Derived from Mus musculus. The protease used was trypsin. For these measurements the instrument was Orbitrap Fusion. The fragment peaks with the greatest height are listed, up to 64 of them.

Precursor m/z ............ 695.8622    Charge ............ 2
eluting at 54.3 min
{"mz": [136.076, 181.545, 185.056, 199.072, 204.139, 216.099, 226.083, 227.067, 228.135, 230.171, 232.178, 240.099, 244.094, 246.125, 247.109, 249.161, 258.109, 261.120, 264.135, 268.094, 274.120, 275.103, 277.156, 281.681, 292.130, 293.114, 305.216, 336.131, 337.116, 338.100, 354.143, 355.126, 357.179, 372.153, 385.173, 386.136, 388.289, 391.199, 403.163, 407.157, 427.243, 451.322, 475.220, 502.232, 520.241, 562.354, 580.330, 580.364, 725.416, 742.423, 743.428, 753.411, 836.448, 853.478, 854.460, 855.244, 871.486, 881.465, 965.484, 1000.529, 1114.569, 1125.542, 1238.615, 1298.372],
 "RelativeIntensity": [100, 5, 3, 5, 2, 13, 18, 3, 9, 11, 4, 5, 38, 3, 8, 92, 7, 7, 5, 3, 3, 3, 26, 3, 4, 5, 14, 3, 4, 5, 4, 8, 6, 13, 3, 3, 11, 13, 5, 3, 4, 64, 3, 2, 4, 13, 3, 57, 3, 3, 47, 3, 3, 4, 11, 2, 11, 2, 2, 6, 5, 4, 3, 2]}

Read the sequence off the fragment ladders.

The precursor's neutral mass is 1389.710 Da, given m/z 695.8622 and charge 2+.

y ions: C-terminus first, starting mass water plus a proton (19.018):
y1 451.322: +432.304 = K(+304.21)
y2 580.364: +129.042 = E
y3 743.428: +163.064 = Y
y4 871.486: +128.058 = Q
y5 1000.529: +129.043 = E
y6 1114.569: +114.040 = N
Going from the last y ion to the whole peptide (MH+): 276.15 = a gap (could be L/I + Y, in either order)

b fragments, read from the N-terminus, starting with one proton (1.007):
b2 277.156: +276.149 = a gap (could be L/I + Y, in either order)
b3 391.199: +114.043 = N
b4 520.241: +129.042 = E

Partial sequence: <gap 276.149>NEQYEK(tmtpro).

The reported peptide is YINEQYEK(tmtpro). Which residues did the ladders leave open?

276.149: YI, 276.147 by calculation
Total: 1389.710 Da calculated, 1389.710 Da from the precursor.

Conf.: secure
Fragment annotation: 451.322 y1, 580.364 y2, 743.428 y3, 871.486 y4, 1000.529 y5, 1114.569 y6, 277.156 b2, 391.199 b3, 520.241 b4, 562.354 y2-H2O, 725.416 y3-H2O, 853.478 y4-H2O, 854.460 y4-NH3, 427.243 y4-H2O²⁺, 502.232 b4-H2O, 249.161 a2, 216.099 internal-NE-CO, 226.083 internal-NE-H2O, 228.135 internal-IN, 240.099 internal-EQ-H2O, 244.094 internal-NE, 258.109 internal-EQ, 264.135 internal-QY-CO, 275.103 internal-YE-H2O, 292.130 internal-QY, 293.114 internal-YE, 354.143 internal-NEQ-H2O, 357.179 internal-INE, 372.153 internal-NEQ, 136.076 Y immonium, 305.216 cleaved tag